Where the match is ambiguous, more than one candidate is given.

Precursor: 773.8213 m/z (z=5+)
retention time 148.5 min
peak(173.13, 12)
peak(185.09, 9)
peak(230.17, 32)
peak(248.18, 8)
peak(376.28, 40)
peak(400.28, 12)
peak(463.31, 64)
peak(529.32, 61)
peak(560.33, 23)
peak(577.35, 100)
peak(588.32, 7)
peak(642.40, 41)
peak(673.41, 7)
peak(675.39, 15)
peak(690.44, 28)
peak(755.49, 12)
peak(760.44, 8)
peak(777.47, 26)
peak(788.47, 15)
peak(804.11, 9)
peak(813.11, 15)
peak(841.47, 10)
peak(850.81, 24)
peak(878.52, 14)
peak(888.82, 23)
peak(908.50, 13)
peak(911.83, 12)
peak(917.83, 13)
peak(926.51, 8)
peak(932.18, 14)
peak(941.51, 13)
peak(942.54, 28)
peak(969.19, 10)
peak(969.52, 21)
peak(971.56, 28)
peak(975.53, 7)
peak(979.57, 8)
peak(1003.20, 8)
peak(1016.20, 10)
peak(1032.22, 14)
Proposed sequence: [+229.1629]-GIEILTDM[+15.9949]SRPVELSDRETLLNSATTSLNSK[+229.1629]
Match confidence: 0.90
PTMs: a TMT 6/10/11-plex tag on the N-terminus, oxidation on M8 and a TMT 6/10/11-plex tag on K31
Elemental formula: C158[13C]8H284N42[15N]2O58S
Theoretical neutral mass: 3864.0556 Da
Precursor mass error: +3.8 ppm
Share of listed intensity explained: 61%
Cleavages seen: 12 of 30
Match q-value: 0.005
From protein: T-complex protein 1 subunit delta (CCT4, P50991)
Residues: 144-174
Species: Homo sapiens
Measured neutral mass: 3864.070 Da
Order taken from the database: G1-I2, T6-D7, M8-A24
Peak labels:
376.28 → y1
463.31 → y2
577.35 → y3
690.44 → y4
777.47 → y5
878.52 → y6
979.57 → y7
400.28 → b2
529.32 → b3
642.40 → b4
755.49 → b5
971.56 → b7
560.33 → y3-NH3
673.41 → y4-NH3
760.44 → y5-NH3
230.17 → intact tag

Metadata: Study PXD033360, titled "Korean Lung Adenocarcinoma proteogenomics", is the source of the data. The sample under study is from Homo sapiens. Sample details: material: lung tissue; clinical group: never-smoker lung adenocarcinoma without EGFR or ALK alteration; extract: tryptic peptides, high-pH reversed-phase fraction, global proteome; fraction: 2. Enzyme used for proteolysis: trypsin. MS instrument: Q Exactive | fragmentation: HCD.